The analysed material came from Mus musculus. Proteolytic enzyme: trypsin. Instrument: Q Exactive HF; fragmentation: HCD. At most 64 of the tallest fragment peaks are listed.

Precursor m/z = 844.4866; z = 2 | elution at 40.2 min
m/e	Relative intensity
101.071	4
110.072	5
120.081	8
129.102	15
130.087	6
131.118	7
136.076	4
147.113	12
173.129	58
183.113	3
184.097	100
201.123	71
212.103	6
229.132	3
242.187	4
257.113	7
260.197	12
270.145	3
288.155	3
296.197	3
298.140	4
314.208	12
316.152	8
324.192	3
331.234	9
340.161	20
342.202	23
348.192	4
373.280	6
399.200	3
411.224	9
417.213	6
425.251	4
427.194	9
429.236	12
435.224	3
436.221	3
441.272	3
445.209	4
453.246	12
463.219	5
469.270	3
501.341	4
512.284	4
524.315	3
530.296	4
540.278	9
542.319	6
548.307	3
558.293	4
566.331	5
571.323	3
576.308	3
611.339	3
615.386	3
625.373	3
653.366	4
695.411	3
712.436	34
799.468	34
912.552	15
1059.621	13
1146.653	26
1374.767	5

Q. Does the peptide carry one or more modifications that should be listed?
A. Yes, succinylation on K4.

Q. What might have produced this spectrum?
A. TVLK[Succinyl]SFLSPNQILK
Assignment confidence: 99%

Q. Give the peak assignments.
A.
ion	m/z
imm(Q)	101.071
imm(F)	120.081
y(1)-H2O+	129.102
y(1)-NH3+	130.087
y(1)+	147.113
a(2)+	173.129
b(2)-H2O+	183.113
b(2)+	201.123
internal-PN	212.103
y(2)-H2O+	242.187
y(2)+	260.197
internal-K[Succinyl]S-CO	288.155
b(3)-H2O+	296.197
internal-K[Succinyl]S-H2O	298.140
b(3)+	314.208
internal-K[Succinyl]S	316.152
internal-PNQ	340.161
internal-LK[Succinyl]	342.202
internal-SFL	348.192
y(3)+	373.280
internal-LK[Succinyl]S-H2O	411.224
internal-SPNQ	427.194
internal-LK[Succinyl]S	429.236
internal-SFLS	435.224
internal-VLK[Succinyl]	441.272
internal-K[Succinyl]SF-H2O	445.209
internal-PNQI	453.246
internal-K[Succinyl]SF	463.219
y(4)+	501.341
b(4)+	542.319
internal-PNQIL	566.331
b(5)-H2O+	611.339
y(5)+	615.386
y(6)-NH3+	695.411
y(6)+	712.436
y(7)+	799.468
y(8)+	912.552
y(9)+	1059.621
y(10)+	1146.653
y(11)+	1374.767